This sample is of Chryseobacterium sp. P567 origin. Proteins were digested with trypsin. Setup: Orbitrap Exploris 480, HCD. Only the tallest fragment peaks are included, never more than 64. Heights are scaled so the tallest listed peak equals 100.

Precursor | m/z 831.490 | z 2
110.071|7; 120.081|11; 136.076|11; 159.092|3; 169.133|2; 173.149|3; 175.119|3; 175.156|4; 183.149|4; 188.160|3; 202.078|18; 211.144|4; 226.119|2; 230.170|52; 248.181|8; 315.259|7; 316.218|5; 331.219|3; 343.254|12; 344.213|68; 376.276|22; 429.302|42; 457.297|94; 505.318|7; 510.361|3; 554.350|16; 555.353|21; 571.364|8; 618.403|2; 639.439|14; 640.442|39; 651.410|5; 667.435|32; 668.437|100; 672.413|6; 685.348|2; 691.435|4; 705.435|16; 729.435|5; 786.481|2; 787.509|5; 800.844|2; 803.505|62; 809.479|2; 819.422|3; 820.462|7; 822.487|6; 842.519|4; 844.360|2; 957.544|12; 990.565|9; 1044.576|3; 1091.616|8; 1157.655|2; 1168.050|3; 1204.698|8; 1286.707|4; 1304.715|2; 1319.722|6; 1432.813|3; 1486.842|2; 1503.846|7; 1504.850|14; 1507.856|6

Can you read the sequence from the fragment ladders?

With a charge of 2+, the precursor at m/z 831.490 amounts to 1660.965 Da as a neutral molecule.

Stepping through the y ions from the C-terminus, beginning from water plus a proton (19.018):
y1 376.276: +357.258 = K(+229.16)
y2 505.318: +129.042 = E
y3 618.403: +113.085 = L/I
y4 705.435: +87.032 = S
y5 820.462: +115.027 = D
y7 990.565: +170.103 = a mass that would fit A + V, or G + L/I
y8 1091.616: +101.051 = T
y9 1204.698: +113.082 = L/I
y10 1319.722: +115.024 = D
From the final y ion to the whole peptide (MH+): 342.25 = L/I with the terminal +229.16

The b series goes from the N-terminus, and its starting value is a proton (1.007):
b1 343.254: +342.247 = L/I with the terminal +229.16
b3 571.364: +228.110 = a mass that would fit D + L/I, or E + V, or M + P
b4 672.413: +101.049 = T
b5 729.435: +57.022 = G
b6 842.519: +113.084 = L/I
b7 957.544: +115.025 = D
b8 1044.576: +87.032 = S
b9 1157.655: +113.079 = L/I
b10 1286.707: +129.052 = E
Taking water and the last b ion from MH+ leaves 357.26 = K(+229.16)

Record: peptide [TMT6plex]-LDLTGIDSLEK[TMT6plex], matched; mass 1660.965 Da, calculated. Telling L from I takes more than these masses.

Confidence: almost certain
Annotated peaks: 376.28 [y1 +K[TMT6plex]]; 505.32 [y2 +E]; 618.40 [y3 +L]; 705.44 [y4 +S]; 820.46 [y5 +D]; 990.57 [y7 +GI]; 1091.62 [y8 +T]; 1204.70 [y9 +L]; 1319.72 [y10 +D]; 343.25 [b1 +[TMT6plex]-L]; 571.36 [b3 +DL]; 672.41 [b4 +T]; 729.44 [b5 +G]; 842.52 [b6 +I]; 957.54 [b7 +D]; 1044.58 [b8 +S]; 1157.66 [b9 +L]; 1286.71 [b10 +E]; 315.26 [a1]; 822.49 [prec-H2O++]; 230.17 [cleaved tag]